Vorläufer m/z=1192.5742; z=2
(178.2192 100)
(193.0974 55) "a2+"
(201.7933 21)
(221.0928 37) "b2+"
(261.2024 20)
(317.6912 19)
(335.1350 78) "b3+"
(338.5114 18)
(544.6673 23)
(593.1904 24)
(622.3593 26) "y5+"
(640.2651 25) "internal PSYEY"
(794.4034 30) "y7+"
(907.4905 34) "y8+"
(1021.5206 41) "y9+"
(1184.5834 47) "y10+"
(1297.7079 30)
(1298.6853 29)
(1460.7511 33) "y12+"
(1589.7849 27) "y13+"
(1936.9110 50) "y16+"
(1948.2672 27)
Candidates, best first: {"GYNLPSYEYLYNLGDQYALK": "99%"}
Precursor error: -1.4 ppm
Matched intensity: 61%
Backbone bonds with an ion: 10 of 19
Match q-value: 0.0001
Protein: Dolichyl-diphosphooligosaccharide--protein glycosyltransferase subunit 1 (RPN1, P04843)
Location: 333-352
Precursor neutral mass: 2383.134 Da

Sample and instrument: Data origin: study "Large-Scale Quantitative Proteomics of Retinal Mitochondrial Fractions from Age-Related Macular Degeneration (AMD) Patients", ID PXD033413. Organism(s): Homo sapiens. The sample: material: retinal pigment epithelium, organelle-enriched fraction; clinical group: early AMD (Minnesota Grading System stage 2). The protein sample was treated with trypsin for digestion. Which instrument? Orbitrap Fusion Lumos.